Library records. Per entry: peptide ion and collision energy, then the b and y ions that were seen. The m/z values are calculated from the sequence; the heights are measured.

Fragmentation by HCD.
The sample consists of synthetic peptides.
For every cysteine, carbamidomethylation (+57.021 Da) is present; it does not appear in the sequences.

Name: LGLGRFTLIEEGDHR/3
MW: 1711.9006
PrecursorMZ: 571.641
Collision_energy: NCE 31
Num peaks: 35
156.593 4 y2++
171.113 9 b2
175.119 16 y1
214.106 1 y3++
242.617 5 y4++
249.163 1 b5++
284.197 1 b3
307.138 6 y5++
312.178 100 y2
341.218 1 b4
371.659 8 y6++
373.221 7 b7++
427.205 3 y3
428.201 12 y7++
429.763 8 b8++
484.226 35 y4
484.743 1 y8++
486.305 2 b9++
497.319 2 b5
550.827 2 b10++
613.269 50 y5
644.388 2 b6
715.363 16 y12++
742.311 86 y6
745.436 31 b7
769.902 2 b14++
771.905 16 y13++
800.416 60 y14++
855.396 20 y7
858.520 82 b8
968.480 3 y8
971.604 19 b9
1069.527 1 y9
1100.646 7 b10
1401.737 1 b13

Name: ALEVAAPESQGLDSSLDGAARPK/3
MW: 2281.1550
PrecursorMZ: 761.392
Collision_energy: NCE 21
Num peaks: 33
147.113 1 y1
185.128 18 b2
244.166 1 y2
300.185 1 y6++
314.171 25 b3
400.267 1 y3
413.239 15 b4
414.240 2 y8++
471.304 1 y4
484.277 16 b5
501.272 1 y10++
542.341 1 y5
555.314 21 b6
599.362 2 y6
615.328 1 y12++
643.839 1 y13++
652.366 1 b7
707.868 1 y14++
714.389 1 y7
751.384 2 y15++
815.905 1 y16++
827.473 1 y8
864.432 100 y17++
899.950 46 y18++
914.505 1 y9
935.469 51 y19++
985.003 18 y20++
996.500 1 b10
1001.537 1 y10
1020.006 1 b21++
1049.524 11 y21++
1116.564 1 y11
1286.670 1 y13

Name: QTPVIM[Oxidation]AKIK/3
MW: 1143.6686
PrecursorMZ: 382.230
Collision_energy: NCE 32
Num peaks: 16
147.113 100 y1
230.114 17 b2
230.168 3 y4++
260.197 51 y2
303.686 8 y5++
360.228 26 y6++
388.292 18 y3
409.762 12 y7++
426.235 3 b4
443.247 3 b8++
458.288 32 y8++
459.329 52 y4
539.319 6 b5
606.364 65 y5
719.448 59 y6
818.517 18 y7